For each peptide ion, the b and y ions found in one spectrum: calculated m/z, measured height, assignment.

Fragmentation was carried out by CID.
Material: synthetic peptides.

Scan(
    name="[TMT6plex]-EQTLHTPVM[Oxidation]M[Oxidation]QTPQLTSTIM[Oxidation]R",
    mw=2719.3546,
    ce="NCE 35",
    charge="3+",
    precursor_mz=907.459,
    x=[470.258, 568.319, 588.319, 623.318, 641.837, 701.403, 715.354, 724.366, 779.384, 829.908, 837.450, 838.462, 878.434, 891.433, 939.510, 941.957, 942.463, 999.005, 1049.529, 1062.561, 1135.631, 1163.609, 1273.629],
    I=[15, 15, 8, 8, 8, 23, 8, 23, 23, 62, 15, 62, 15, 54, 69, 15, 38, 38, 8, 100, 8, 23, 8],
    ann=["b6^2", "b8^2", "b3", "y5", "b9^2", "b4", "b10^2", "y6", "b11^2", "b12^2", "y7", "b5", "b13^2", "y15^2", "b6", "y16^2", "b14^2", "b15^2", "b16^2", "y9", "b8", "y10", "b20^2"]
)

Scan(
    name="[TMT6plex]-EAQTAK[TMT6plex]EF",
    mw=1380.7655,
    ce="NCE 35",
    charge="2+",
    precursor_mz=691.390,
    x=[359.213, 430.250, 544.329, 558.308, 608.851, 652.387, 659.356, 723.424, 730.393, 824.472, 952.530, 1023.567],
    I=[28, 18, 44, 24, 89, 17, 100, 19, 13, 30, 17, 40],
    ann=["b1", "b2", "b6^2", "b3", "b7^2", "y3", "b4", "y4", "b5", "y5", "y6", "y7"]
)

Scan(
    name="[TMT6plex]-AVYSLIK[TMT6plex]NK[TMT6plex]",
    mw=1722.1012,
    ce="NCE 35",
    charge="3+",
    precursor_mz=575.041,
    x=[188.642, 301.207, 376.276, 400.276, 424.292, 480.834, 490.319, 537.376, 563.339, 580.892, 617.402, 650.371, 662.424, 674.424, 711.958, 763.455, 847.577, 876.539, 960.661, 1073.745, 1160.777, 1233.797, 1323.840],
    I=[5, 38, 23, 36, 38, 23, 41, 16, 18, 21, 34, 20, 61, 20, 100, 23, 22, 16, 7, 3, 3, 1, 1],
    ann=["y1^2", "b1", "y1", "b2", "y3^2", "y4^2", "y2", "y5^2", "b3", "y6^2", "b7^2", "b4", "y7^2", "b8^2", "y8^2", "b5", "y3", "b6", "y4", "y5", "y6", "b7", "y7"]
)

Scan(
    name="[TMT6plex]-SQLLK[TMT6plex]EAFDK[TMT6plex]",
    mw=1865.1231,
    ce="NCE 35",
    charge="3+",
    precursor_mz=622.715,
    x=[317.202, 376.276, 445.261, 491.303, 514.847, 558.345, 579.368, 598.358, 614.887, 638.371, 654.900, 671.429, 688.421, 709.408, 711.442, 745.935, 775.471, 838.451, 1157.729, 1195.709],
    I=[5, 47, 8, 9, 23, 10, 60, 15, 16, 14, 8, 9, 18, 22, 12, 100, 11, 13, 1, 1],
    ann=["b1", "y1", "b2", "y2", "b5^2", "b3", "b6^2", "y6^2", "b7^2", "y3", "y7^2", "b4", "b8^2", "y4", "y8^2", "b9^2", "y9^2", "y5", "b6", "y6"]
)

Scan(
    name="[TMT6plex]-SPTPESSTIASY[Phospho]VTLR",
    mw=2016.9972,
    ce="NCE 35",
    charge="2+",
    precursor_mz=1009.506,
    x=[288.203, 317.202, 389.251, 414.255, 488.319, 501.755, 515.303, 595.794, 612.355, 639.310, 703.832, 731.349, 741.398, 752.358, 802.882, 818.381, 828.430, 851.408, 889.418, 915.462, 1002.502, 1016.510, 1103.550, 1129.594, 1190.582, 1200.631, 1277.614, 1287.663, 1406.656, 1503.709, 1530.693, 1604.757, 1629.761, 1701.809, 1730.809, 1843.893],
    I=[2, 52, 10, 7, 12, 2, 66, 5, 3, 1, 9, 19, 71, 24, 9, 42, 34, 23, 100, 20, 12, 14, 36, 47, 35, 40, 77, 10, 12, 97, 6, 28, 9, 89, 3, 13],
    ann=["y2", "b1", "y3", "b2", "y4", "y8^2", "b3", "y10^2", "b4", "y11^2", "y12^2", "y5", "b5", "y13^2", "y14^2", "y6", "b6", "y15^2", "y7", "b7", "y8", "b8", "y9", "b9", "y10", "b10", "y11", "b11", "y12", "y13", "b12", "y14", "b13", "y15", "b14", "b15"]
)